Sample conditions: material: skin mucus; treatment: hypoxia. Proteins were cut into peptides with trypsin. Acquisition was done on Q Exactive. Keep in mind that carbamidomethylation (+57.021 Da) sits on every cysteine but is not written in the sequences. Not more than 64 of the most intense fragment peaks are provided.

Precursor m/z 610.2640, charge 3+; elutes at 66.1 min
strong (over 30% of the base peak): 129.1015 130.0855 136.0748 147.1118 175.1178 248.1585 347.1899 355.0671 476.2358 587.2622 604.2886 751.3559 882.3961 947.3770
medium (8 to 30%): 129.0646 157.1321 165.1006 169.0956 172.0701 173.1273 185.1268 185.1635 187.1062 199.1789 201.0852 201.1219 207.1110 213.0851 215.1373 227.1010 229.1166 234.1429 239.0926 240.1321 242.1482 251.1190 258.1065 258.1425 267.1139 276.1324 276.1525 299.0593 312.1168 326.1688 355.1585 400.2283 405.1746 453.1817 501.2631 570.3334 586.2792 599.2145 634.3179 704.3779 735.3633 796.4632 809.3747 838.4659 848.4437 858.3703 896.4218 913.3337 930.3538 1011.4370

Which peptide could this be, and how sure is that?
NGGSHYTTEMFQEAEK
Confidence: confident

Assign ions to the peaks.
mz,ion
129.1015,y1-H2O
130.0855,y1-NH3
136.0748,Imm-Y
147.1118,y1
172.0701,b2
201.0852,int(EA)
258.1065,int(QE)
258.1425,y2-H2O
276.1324,int(FQ)
276.1525,y2
347.1899,y3
405.1746,int(FQE)
453.1817,b5
476.2358,y4
586.2792,y5-H2O
587.2622,y5-NH3
599.2145,b6-NH3
604.2886,y5
751.3559,y6
882.3961,y7
930.3538,b9-NH3
947.3770,b9
1011.4370,y8